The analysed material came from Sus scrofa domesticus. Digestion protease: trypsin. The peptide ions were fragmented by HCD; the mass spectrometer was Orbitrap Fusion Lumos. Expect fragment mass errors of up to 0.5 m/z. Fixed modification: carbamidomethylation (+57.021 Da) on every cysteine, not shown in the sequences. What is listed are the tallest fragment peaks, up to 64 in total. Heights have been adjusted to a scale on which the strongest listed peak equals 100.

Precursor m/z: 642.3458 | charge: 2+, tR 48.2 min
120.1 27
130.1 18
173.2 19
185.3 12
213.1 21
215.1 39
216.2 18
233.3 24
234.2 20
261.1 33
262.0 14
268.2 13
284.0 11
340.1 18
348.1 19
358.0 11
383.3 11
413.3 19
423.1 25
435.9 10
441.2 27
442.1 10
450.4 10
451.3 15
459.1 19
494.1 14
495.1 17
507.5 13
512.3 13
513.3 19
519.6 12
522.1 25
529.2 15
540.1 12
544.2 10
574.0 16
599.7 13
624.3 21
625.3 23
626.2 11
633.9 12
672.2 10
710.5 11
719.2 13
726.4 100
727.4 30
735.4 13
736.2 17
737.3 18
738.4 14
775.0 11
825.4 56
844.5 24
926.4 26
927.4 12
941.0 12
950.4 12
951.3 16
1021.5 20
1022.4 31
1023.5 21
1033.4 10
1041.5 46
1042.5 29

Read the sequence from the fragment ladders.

The uncharged mass of the precursor at m/z 642.3458 (2+) is 1282.677 Da.

y-ion series, C-terminus onward, starting at 19.018 (water plus a proton):
y(n) 268.2: +249.2 = a gap, left open
y(n) 383.3: +115.1 = D
y(n) 512.3: +129.0 = E
y(n) 625.3: +113.0 = L/I
y(n) 726.4: +101.1 = T
y(n) 825.4: +99.0 = V
y(n) 926.4: +101.0 = T
y(n) 1041.5: +115.1 = D
What is left from the last y ion to MH+: 242.2 = perhaps E + L/I, or K/Q + N (order unknown)

From the N-terminus, the b series, with one proton (1.007) as its origin:
b(n) 358.0: +357.0 = a gap, left open
b(n) 459.1: +101.1 = T

From these steps alone: {242.2}DTVTLED{249.2}. L = Leu or Ile.

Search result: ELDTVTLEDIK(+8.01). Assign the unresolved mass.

EL accounts for the 242.2 gap (calc. 242.127).
IK(+8.01) accounts for the 249.2 gap (calc. 249.193).
Calculated mass 1282.675 Da; observed 1282.677 Da.

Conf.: 99%
Ions assigned: 268.2 (y2 +IK(+8.01)), 383.3 (y3 +D), 512.3 (y4 +E), 625.3 (y5 +L), 726.4 (y6 +T), 825.4 (y7 +V), 413.3 (y7(2+)), 926.4 (y8 +T), 1041.5 (y9 +D), 358.0 (b3 +ELD), 459.1 (b4 +T), 340.1 (b3-18), 441.2 (b4-18), 215.1 (a2), 442.1 (b4-18 isotope), 626.2 (y5 isotope), 727.4 (y6 isotope), 927.4 (y8 isotope), 1042.5 (y9 isotope)